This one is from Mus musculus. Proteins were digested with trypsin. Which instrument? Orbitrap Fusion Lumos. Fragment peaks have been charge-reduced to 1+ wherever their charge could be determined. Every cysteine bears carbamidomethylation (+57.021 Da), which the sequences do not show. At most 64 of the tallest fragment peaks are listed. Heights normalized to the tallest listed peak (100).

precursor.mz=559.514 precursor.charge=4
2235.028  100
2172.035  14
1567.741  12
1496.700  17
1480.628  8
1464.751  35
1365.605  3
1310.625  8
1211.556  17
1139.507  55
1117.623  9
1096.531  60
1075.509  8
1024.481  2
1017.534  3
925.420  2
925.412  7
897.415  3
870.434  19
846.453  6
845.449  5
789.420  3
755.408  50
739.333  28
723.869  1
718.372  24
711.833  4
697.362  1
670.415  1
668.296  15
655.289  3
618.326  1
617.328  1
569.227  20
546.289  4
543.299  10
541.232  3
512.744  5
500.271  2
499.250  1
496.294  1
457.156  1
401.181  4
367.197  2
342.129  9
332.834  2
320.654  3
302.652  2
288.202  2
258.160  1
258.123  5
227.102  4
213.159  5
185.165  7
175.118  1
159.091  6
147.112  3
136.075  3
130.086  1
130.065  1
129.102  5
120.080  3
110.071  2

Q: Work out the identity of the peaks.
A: 147.112 -> y1 +K, 367.197 -> y3 +GY, 755.408 -> y6 +PYK, 870.434 -> y7 +D, 1096.531 -> y9 +PE, 1211.556 -> y10 +D, 1310.625 -> y11 +V, 1496.700 -> y12 +W, 1567.741 -> y13 +A, 569.227 -> b4, 668.296 -> b5 +V, 739.333 -> b6 +A, 925.412 -> b7 +W, 1024.481 -> b8 +V, 512.744 -> b8++, 1139.507 -> b9 +D, 1365.605 -> b11 +PE, 1480.628 -> b12 +D, 129.102 -> y1-H2O, 130.086 -> y1-NH3, 1075.509 -> b9-CH4SO, 541.232 -> a4, 897.415 -> a7, 2235.028 -> p, 227.102 -> internal PE, 258.123 -> internal AW, 342.129 -> internal DPE, 401.181 -> internal WVD, 457.156 -> internal DPED, 110.071 -> immonium H, 120.080 -> immonium F, 136.075 -> immonium Y, 159.091 -> immonium W

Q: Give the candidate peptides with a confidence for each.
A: HM(ox)FHVAWVDPEDPYKGYK (0.98)

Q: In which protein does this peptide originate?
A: Acetyl-CoA carboxylase 1 (Acaca, Q5SWU9), residues 1731 to 1748.

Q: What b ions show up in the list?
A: b4, b5, b6, b7, b8, b9, b11 and b12.